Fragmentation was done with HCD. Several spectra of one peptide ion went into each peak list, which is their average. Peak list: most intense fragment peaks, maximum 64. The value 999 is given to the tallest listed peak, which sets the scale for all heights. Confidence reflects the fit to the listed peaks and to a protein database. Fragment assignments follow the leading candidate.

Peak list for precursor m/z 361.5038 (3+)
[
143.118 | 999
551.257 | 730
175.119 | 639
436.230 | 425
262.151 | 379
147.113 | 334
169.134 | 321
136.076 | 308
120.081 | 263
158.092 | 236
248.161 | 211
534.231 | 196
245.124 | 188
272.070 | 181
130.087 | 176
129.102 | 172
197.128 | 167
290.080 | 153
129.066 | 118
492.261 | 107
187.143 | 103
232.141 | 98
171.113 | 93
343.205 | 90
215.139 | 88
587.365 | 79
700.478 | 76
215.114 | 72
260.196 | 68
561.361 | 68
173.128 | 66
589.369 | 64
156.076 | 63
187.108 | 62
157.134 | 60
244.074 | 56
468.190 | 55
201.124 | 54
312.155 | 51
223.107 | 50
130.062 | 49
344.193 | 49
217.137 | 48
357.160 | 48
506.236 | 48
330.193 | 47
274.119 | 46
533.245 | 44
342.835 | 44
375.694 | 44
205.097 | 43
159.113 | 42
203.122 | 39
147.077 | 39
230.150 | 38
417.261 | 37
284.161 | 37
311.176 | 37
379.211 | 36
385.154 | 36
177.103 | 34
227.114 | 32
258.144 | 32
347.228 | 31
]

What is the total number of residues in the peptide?
9 residues.

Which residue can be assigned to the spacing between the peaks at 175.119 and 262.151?
It works out to 87.032, which fits serine (S) (residue mass 87.032).

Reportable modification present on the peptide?
Yes, as follows: carbamidomethylation on C2.

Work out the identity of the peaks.
m/z 158.092: y1-NH3
m/z 175.119: y1
m/z 245.124: y2-NH3
m/z 262.151: y2
m/z 272.070: b2-H2O
m/z 290.080: b2
m/z 343.205: y3-H2O
m/z 344.193: y3-NH3
m/z 385.154: b3-H2O
m/z 492.261: y4

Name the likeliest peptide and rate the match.
EC(+57.02)ITSMVSR
Probability: 0.99

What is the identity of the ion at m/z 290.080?
The ion b2 gives the peak at m/z 290.080; it corresponds to the first 2 residues (EC), charge 1+.

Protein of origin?
Protein-export protein SecB (secB, P0AG86), residues 112 to 120.